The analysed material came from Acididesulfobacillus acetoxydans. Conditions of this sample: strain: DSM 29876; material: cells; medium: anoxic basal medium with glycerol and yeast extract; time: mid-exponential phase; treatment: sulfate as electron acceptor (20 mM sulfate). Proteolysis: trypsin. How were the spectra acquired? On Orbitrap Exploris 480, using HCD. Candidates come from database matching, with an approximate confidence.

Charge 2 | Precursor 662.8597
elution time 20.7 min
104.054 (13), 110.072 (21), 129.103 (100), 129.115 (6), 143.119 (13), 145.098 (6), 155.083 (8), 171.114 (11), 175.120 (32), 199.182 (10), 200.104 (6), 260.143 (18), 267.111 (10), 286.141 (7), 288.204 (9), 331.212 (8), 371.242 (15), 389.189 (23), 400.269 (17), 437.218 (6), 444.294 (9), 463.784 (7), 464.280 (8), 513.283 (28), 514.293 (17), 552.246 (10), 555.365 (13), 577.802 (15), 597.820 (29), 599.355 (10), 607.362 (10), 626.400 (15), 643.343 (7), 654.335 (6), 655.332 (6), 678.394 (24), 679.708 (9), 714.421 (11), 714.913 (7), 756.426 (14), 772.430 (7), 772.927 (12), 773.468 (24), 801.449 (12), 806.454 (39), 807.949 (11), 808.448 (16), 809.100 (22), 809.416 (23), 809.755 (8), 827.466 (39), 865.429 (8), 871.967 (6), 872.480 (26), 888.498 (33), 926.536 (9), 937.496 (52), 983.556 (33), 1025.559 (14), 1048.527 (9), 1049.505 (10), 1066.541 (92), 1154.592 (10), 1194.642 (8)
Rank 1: AVEHDFAALPVR 0.99
Modifications: none | Molecular formula: C60H93N17O17 | Mass error: +8.5 ppm | Protein match: Acyl-ACP thioesterase (DEACI_1555, A0A8S0WG58) | Location: 142-153 | Taxon: Acididesulfobacillus acetoxydans | Precursor neutral mass: 1323.705 Da
Ion assignments: 110.072 [immonium H], 129.115 [immonium R], 143.119 [a2], 171.114 [b2], 175.120 [y1], 371.242 [y3], 437.218 [b4], 513.283 [y9 2+], 552.246 [b5], 555.365 [y5], 577.802 [y10 2+], 626.400 [y6], 654.335 [precursor-NH3 2+], 773.468 [y7], 888.498 [y8], 1025.559 [y9], 1154.592 [y10]
Probably mixed in: MKEMQAYIGVR, charge 2, m/z 663.34; its peaks: 260.143 [b2], 331.212 [y3], 389.189 [b3], 444.294 [y4], 607.362 [y5], 678.394 [y6], 806.454 [y7], 937.496 [y8], 1066.541 [y9], 1194.642 [y10]